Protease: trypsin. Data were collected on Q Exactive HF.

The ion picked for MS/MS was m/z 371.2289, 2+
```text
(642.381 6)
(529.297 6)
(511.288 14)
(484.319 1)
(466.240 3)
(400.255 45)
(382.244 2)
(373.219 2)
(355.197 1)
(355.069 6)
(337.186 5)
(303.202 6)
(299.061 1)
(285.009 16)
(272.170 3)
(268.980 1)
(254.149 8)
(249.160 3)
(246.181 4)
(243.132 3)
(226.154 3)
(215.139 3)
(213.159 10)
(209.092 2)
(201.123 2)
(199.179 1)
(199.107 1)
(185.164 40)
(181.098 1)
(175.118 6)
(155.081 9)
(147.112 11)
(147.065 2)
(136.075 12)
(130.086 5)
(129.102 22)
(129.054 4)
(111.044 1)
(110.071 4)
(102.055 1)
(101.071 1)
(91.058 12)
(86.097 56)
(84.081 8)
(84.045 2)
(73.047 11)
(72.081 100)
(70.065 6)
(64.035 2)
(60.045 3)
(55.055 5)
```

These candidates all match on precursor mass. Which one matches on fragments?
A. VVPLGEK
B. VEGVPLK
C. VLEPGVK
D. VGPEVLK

C: VLEPGVK. A count of matched b and y ions gives 2 for A, 2 for B, 7 for C and 3 for D.

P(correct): 0.99
Fragment matches: 70.065 imm P | 72.081 imm V | 84.045 imm E-H2O | 84.081 imm K-NH3 | 86.097 imm L/I | 102.055 imm E | 129.102 y1-H2O | 130.086 y1-NH3 | 147.112 y1 | 155.081 internal PG | 185.164 a2 | 213.159 b2 | 215.139 internal LE-CO | 243.132 internal LE | 246.181 y2 | 254.149 internal PGV | 303.202 y3 | 382.244 y4-H2O | 400.255 y4 | 511.288 y5-H2O | 529.297 y5 | 642.381 y6